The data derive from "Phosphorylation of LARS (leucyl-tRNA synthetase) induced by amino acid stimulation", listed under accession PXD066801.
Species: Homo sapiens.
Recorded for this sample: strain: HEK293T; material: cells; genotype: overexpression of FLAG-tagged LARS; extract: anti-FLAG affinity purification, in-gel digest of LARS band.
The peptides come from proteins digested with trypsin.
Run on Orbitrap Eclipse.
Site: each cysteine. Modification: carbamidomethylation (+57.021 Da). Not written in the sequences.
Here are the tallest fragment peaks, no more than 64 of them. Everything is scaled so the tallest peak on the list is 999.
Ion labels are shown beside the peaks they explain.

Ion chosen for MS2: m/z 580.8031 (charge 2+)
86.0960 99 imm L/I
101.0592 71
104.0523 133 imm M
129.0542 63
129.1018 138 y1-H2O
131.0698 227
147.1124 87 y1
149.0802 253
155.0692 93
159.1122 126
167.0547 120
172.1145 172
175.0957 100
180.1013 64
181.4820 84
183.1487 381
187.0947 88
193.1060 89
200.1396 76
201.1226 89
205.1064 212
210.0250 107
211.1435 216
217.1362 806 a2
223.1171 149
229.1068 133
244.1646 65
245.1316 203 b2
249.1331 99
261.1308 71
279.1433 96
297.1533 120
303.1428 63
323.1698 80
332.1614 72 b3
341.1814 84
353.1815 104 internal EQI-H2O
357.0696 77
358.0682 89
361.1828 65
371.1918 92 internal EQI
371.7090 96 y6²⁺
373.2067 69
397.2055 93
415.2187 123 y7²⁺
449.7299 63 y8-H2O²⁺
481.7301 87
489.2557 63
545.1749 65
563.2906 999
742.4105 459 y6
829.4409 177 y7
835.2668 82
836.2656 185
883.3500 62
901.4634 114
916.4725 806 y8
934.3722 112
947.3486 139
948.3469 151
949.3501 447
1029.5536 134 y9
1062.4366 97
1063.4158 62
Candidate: MLSSPEQIQK (confidence 99%)
Molecular formula: C49H85N13O17S
Monoisotopic mass: 1159.5907 Da
Mass error: +0.8 ppm
Bonds covered: 5 of 9
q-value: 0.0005
Taxon: Homo sapiens
Precursor neutral mass: 1159.592 Da
Peptide ends: one end was not made by the enzyme